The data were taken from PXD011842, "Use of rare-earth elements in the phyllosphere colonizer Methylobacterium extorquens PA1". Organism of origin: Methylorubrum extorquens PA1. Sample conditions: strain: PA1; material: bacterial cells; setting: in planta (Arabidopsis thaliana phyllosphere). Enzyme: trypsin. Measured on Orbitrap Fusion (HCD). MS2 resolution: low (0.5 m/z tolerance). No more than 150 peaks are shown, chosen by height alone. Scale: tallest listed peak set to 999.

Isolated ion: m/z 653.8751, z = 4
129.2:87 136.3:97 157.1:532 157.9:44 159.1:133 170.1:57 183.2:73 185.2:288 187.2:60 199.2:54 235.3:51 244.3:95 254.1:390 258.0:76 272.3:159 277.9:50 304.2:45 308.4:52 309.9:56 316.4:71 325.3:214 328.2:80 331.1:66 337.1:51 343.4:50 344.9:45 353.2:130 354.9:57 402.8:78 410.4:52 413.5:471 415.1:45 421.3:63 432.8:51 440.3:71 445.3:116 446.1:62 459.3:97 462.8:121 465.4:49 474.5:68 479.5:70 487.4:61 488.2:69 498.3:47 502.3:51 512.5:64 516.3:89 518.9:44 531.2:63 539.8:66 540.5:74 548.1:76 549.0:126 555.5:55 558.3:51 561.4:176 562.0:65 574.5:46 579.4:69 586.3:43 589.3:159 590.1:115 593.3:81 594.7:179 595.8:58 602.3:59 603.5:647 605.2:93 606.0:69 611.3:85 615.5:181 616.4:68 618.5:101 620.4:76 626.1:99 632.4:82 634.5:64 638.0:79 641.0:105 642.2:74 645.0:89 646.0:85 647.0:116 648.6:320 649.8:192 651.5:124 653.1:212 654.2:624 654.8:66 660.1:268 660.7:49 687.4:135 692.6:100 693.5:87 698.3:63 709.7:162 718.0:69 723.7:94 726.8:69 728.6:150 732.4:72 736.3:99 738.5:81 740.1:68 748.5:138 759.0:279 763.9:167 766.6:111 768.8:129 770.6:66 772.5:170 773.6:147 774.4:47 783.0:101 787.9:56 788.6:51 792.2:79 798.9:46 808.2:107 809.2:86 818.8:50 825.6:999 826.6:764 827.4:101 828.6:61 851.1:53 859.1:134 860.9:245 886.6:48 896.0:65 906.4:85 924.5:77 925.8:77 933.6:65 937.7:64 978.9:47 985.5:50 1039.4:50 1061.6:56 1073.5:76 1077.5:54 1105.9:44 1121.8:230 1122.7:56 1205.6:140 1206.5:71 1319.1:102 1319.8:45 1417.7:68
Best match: AISVPTLVLHGEDDQIVPIVAAARK
Match confidence: high, 99%
Alternative assignments: none
Modifications: none | Elemental formula: C117H198N32O35 | Precursor error: +0.6 ppm | Share of listed intensity explained: 21% | Bonds covered: 8 of 24 | Residues the ladder does not order: A1-I2, P5-D13, D14-V17, V20-A21, A22-K25
Fragment annotation:
m/z 825.6: y_8
m/z 157.1: a_2
m/z 413.5: y_8²⁺
m/z 185.2: b_2
m/z 1121.8: y_21²⁺
m/z 615.5: y_6
m/z 272.3: b_3
m/z 728.6: y_7
m/z 748.5: y_21³⁺
m/z 445.3: y_4
m/z 641.0: y_12²⁺
m/z 244.3: a_3
m/z 516.3: y_5 or b_10²⁺
m/z 129.2: y_1-H2O
m/z 616.4: y_6 isotope